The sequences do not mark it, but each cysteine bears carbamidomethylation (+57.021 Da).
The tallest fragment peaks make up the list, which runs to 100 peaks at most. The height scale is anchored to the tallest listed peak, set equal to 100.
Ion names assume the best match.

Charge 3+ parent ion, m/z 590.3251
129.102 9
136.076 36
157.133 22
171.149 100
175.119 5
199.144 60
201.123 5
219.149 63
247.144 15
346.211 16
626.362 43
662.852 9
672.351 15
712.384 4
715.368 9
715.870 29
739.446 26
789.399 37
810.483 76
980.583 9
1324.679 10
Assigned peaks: 626.362 y6; 739.446 y7; 810.483 y8; 980.583 y10; 1324.679 y14; 662.852 y14²⁺; 712.384 y15²⁺; 199.144 b2; 346.211 b3; 129.102 y1-H2O; 171.149 a2; 201.123 int. LS; 219.149 int. VF-CO; 247.144 int. VF
Peptide candidates:
1. VVFVGDGDGIALSAAHLK (90%)
Chemical formula: C80H129N21O24
Calculated monoisotopic mass: 1767.9519 Da
Error: +0.9 ppm
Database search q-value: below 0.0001
Organism: Pseudomonas putida
Precursor neutral mass: 1767.953 Da
Stretches of unproven order: G5-D8, G9-I10, S13-K18

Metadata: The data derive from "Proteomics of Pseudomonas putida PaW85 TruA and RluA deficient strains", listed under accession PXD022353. Sample: Pseudomonas putida KT2440. Sample details: strain: PaW85 (KT2440 isogenic); material: whole cells; genotype: wild type; medium: M9 glucose + casamino acids; time: mid-log phase. Proteolysis was carried out with trypsin. Measurements were performed with LTQ Orbitrap XL as the instrument.